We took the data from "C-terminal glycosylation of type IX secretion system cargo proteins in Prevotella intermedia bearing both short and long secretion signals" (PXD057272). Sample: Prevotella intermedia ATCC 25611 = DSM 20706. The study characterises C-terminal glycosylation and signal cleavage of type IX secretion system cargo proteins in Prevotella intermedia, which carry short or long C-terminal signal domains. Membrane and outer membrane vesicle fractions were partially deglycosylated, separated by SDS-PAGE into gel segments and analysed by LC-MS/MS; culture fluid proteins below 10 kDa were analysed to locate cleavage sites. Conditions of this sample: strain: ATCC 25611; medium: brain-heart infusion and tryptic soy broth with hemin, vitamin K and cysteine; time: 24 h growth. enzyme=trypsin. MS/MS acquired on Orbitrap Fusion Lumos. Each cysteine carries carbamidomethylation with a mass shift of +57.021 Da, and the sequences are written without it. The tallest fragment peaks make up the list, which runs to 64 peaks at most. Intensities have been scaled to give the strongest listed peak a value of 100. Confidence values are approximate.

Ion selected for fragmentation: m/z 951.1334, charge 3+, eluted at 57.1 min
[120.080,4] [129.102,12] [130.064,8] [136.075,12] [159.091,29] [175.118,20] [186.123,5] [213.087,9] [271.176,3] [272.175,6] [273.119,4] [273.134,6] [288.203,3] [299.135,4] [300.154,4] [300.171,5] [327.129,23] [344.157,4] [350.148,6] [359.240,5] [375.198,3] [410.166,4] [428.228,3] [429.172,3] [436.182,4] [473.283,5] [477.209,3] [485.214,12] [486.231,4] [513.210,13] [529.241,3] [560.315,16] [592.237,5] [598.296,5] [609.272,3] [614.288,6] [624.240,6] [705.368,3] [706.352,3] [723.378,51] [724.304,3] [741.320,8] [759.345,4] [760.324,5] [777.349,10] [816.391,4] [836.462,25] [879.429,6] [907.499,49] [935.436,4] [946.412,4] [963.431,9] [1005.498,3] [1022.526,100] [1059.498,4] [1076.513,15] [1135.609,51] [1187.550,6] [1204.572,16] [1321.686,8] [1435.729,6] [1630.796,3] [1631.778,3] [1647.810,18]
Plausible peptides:
1. GKDGQQYWLQPDNWLDAIYSNALR	possible, 50%
2. GKDGQQYWLQPDNWIDAIYSNALR	possible, 50%
Mass alone cannot separate the I and L versions.
Peak identities, assuming the first: 175.118 [y1 +R]; 288.203 [y2 +L]; 359.240 [y3 +A]; 473.283 [y4 +N]; 560.315 [y5 +S]; 723.378 [y6 +Y]; 836.462 [y7 +I]; 907.499 [y8 +A]; 1022.526 [y9 +D]; 1135.609 [y10 +L]; 1321.686 [y11 +W]; 1435.729 [y12 +N]; 1647.810 [y14 +PD]; 186.123 [b2 +GK]; 486.231 [b5 +DGQ]; 614.288 [b6 +Q]; 777.349 [b7 +Y]; 963.431 [b8 +W]; 1076.513 [b9 +L]; 1204.572 [b10 +Q]; 271.176 [y2-NH3]; 705.368 [y6-H2O]; 706.352 [y6-NH3]; 1005.498 [y9-NH3]; 1630.796 [y14-NH3]; 879.429 [y15-H2O++]; 299.135 [b6-NH3++]; 759.345 [b7-H2O]; 760.324 [b7-NH3]; 946.412 [b8-NH3]; 1187.550 [b10-NH3]; 935.436 [a8]; 213.087 [int PD]; 272.175 [int WL-CO]; 273.119 [int SNA]; 300.154 [int LDA]; 300.171 [int WL]; 327.129 [int PDN]; 350.148 [int YW]; 428.228 [int WLQ]; 429.172 [int DGQQ]; 436.182 [int YSNA]; 477.209 [int GQQY]; 513.210 [int PDNW]; 529.241 [int DNWL]; 741.320 [int PDNWLD]; 136.075 [Imm-Y]; 159.091 [Imm-W]